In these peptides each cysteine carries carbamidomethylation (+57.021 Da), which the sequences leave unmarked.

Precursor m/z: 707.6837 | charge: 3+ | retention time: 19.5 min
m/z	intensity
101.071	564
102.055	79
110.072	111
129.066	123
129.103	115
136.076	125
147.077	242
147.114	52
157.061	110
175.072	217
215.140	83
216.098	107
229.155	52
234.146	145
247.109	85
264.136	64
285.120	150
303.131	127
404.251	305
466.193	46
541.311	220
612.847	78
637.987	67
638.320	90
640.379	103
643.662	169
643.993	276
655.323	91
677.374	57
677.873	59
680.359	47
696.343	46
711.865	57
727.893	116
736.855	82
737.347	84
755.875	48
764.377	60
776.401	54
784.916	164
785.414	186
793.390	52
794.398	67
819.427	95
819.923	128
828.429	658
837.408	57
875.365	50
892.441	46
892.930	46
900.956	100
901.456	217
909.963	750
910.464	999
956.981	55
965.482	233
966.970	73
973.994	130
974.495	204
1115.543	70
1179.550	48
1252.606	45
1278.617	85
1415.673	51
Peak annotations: immonium Q = 101.071, immonium E = 102.055, immonium H = 110.072, y1-H2O = 129.103, immonium Y = 136.076, a2 = 147.077, y1 = 147.114, b2-H2O = 157.061, b2 = 175.072, internal SQ = 216.098, y2 = 234.146, b3-H2O = 285.120, b3 = 303.131, y4 = 404.251, b4 = 466.193, y5 = 541.311, y10++ = 612.847, y6 = 640.379, y11++ = 677.374, y11++ isotope = 677.873, y12++ = 727.893, y13-NH3++ = 776.401, y13++ = 784.916, y13++ isotope = 785.414, y14-H2O++ = 819.427, y14-NH3++ = 819.923, y14++ = 828.429, y15-H2O++ = 900.956, y15-NH3++ = 901.456, y15++ = 909.963, y15++ isotope = 910.464, y16-NH3++ = 965.482, y16++ = 973.994, y16++ isotope = 974.495
Proposed sequence: SSQYSNTEERLWVHGLSK (almost certain)
Chemical formula: C92H141N27O31 | Mass error: +0.3 ppm | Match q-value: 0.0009 | Taxon: Homo sapiens | Peptide ends: one end was not made by the enzyme | Order not shown by the fragments: E9-W12, G15-L16

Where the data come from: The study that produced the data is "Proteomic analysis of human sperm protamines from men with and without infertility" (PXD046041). The origin of the sample is Homo sapiens. Hypotonic sperm lysis, reduction/alkylation, HCl acid extraction and TCA precipitation of protamines; SDS-PAGE protamine 1/2 bands digested with trypsin, chymotrypsin or elastase; nanoLC C18 30 min gradient, Orbitrap Fusion Lumos data-dependent MS/MS. Sample details: material: sperm; extract: acid-extracted protamines, gel bands of protamine 1 and 2. Proteolysis: trypsin. Acquisition was done on Orbitrap Fusion Lumos.